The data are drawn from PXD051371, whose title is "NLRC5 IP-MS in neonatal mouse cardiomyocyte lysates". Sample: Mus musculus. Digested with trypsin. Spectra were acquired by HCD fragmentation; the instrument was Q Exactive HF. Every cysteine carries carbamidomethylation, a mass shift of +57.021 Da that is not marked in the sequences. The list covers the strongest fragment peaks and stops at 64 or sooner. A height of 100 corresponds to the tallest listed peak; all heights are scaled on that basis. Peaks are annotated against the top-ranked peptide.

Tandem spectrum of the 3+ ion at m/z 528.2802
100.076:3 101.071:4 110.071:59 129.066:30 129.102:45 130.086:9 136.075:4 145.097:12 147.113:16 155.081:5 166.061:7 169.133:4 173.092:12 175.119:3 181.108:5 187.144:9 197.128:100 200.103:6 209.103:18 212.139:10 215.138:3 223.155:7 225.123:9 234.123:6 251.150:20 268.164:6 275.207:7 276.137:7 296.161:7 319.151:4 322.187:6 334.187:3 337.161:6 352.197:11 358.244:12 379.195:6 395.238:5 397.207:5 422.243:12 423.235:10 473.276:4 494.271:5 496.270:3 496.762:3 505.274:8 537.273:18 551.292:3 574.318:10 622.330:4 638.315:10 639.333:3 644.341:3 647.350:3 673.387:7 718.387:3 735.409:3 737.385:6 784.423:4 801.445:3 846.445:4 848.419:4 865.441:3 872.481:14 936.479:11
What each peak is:
m/z 147.113: y_1 +K
m/z 275.207: y_2 +K
m/z 422.243: y_3 +M[+15.9949]
m/z 537.273: y_4 +D
m/z 638.315: y_5 +T
m/z 737.385: y_6 +V
m/z 865.441: y_7 +Q
m/z 936.479: y_8 +A
m/z 644.341: y_11²⁺ +TLH
m/z 225.123: b_2 +[-17.0265]-QI
m/z 296.161: b_3 +A
m/z 397.207: b_4 +T
m/z 647.350: b_6 +LH
m/z 718.387: b_7 +A
m/z 846.445: b_8 +Q
m/z 129.102: y_1-H2O
m/z 130.086: y_1-NH3
m/z 358.244: y_3-CH4SO
m/z 574.318: y_5-CH4SO
m/z 673.387: y_6-CH4SO
m/z 801.445: y_7-CH4SO
m/z 848.419: y_7-NH3
m/z 872.481: y_8-CH4SO
m/z 379.195: b_4-H2O
m/z 197.128: a_2
m/z 268.164: a_3
m/z 145.097: AT-CO internal
m/z 155.081: AT-H2O internal
m/z 173.092: AT internal
m/z 181.108: HA-CO internal
m/z 187.144: TL-CO internal
m/z 200.103: AQ internal
m/z 209.103: HA internal
m/z 215.138: TL internal
m/z 223.155: LH-CO internal
m/z 251.150: LH internal
m/z 276.137: M[+15.9949]K internal
m/z 322.187: LHA internal
m/z 334.187: TLH-H2O internal
m/z 337.161: HAQ internal
m/z 352.197: TLH internal
m/z 423.235: ATLH internal
m/z 101.071: immonium Q
m/z 110.071: immonium H
Assignment: [-17.0265]-QIATLHAQVTDM[+15.9949]KK (99%)
Chemical formula: C68H115N19O22S | Monoisotopic mass: 1581.8185 Da | Explained intensity: 82% | Cleavages seen: 11 of 13 | Protein: Myosin-9 (Myh9, Q8VDD5)